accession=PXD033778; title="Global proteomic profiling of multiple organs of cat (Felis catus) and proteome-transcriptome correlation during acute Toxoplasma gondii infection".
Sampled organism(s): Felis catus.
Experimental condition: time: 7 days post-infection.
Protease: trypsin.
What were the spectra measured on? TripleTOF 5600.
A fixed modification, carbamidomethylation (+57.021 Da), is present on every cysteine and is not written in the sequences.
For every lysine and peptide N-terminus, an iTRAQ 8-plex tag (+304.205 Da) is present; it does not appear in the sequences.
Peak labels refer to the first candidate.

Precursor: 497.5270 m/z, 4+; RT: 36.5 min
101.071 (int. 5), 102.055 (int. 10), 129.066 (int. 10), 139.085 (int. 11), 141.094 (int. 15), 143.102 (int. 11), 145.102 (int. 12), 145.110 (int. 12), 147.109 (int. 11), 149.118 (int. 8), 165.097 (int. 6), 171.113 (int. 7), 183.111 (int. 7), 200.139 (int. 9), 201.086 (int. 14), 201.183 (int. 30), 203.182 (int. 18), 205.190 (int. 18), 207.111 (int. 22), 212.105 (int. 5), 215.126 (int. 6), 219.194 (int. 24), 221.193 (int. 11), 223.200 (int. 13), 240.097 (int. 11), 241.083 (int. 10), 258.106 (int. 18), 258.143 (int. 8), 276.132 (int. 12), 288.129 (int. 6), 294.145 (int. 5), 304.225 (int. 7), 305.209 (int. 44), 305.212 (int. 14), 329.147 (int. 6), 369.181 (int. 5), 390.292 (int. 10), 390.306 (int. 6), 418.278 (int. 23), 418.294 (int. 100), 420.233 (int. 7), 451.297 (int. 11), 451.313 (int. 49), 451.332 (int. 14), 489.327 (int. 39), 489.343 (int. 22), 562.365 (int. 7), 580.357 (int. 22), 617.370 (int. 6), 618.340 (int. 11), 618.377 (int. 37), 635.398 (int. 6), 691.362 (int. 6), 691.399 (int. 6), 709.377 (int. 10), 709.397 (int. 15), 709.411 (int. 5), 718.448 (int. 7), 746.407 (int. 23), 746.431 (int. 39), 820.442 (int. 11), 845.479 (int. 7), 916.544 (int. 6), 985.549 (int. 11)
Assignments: immonium Q = 101.071 | immonium E = 102.055 | int(VAS) = 258.143 | whole tag = 305.209 | a1 = 390.306 | b1 = 418.294 | y1 = 451.313 | b2 = 489.327 | y2 = 580.357 | b3 = 618.377 | y3-18 = 691.399 | y3 = 709.397 | b4 = 746.431 | y4-17 = 820.442 | b6 = 916.544 | b7-18 = 985.549
Putative peptide: IAEQVASFQEEK - 99%
Molecular formula: C74[13C]14H143N21[15N]2O28; Monoisotopic mass: 1986.0883 Da; Precursor mass error: -4.7 ppm; Matched intensity: 43%; Cleavages seen: 8 of 11; From protein: Catenin alpha 1 (CTNNA1, A0ABI7ZCV9); Residues: 706-717; Organism: Felis catus; Precursor neutral mass: 1986.079 Da; Stretches of unproven order: V5-A6, S7-Q9